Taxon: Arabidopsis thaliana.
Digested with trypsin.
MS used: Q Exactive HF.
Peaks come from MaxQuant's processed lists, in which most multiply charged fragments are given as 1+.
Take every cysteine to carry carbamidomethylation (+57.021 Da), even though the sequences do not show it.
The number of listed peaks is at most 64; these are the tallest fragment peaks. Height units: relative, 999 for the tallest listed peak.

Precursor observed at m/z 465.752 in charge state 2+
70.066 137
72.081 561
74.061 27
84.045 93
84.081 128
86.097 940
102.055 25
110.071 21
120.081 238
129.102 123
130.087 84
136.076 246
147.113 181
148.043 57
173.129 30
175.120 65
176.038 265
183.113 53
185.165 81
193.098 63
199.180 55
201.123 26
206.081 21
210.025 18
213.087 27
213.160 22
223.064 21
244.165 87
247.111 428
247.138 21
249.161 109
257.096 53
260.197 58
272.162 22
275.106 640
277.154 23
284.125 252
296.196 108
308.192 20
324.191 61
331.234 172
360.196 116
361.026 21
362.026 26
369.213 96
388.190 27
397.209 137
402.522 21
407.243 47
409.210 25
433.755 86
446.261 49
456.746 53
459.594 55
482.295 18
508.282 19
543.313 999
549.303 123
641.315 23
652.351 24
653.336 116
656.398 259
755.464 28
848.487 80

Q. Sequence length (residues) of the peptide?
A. Peptide length = 8 residues.

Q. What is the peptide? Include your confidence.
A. (fo)-M(ox)VIPDALK
Probability: 0.90

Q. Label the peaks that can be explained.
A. y1+ = 147.113, y2+ = 260.197, y3+ = 331.234, y4+ = 446.261, y5+ = 543.313, y5++ = 272.162, y6+ = 656.398, y7+ = 755.464, b1+ = 176.038, b2+ = 275.106, b3+ = 388.190, y1-H2O+ = 129.102, y1-NH3+ = 130.087, b2-H2O+ = 257.096, b3-CH4SO+ = 324.191, a1+ = 148.043, a2+ = 247.111, a3+ = 360.196, prec-CH4SO++ = 433.755, prec-H2O++ = 456.746, int VI-CO = 185.165, int PD = 213.087, int VI = 213.160, int PDA = 284.125, int IPDA = 397.209, immonium P = 70.066, immonium V = 72.081, immonium K-NH3 = 84.081, immonium L/I = 86.097

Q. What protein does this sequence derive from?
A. Large ribosomal subunit protein uL13y (RPL13AB, Q9LRX8), residues 123 to 130; the same sequence is also encoded elsewhere (other genes: 4).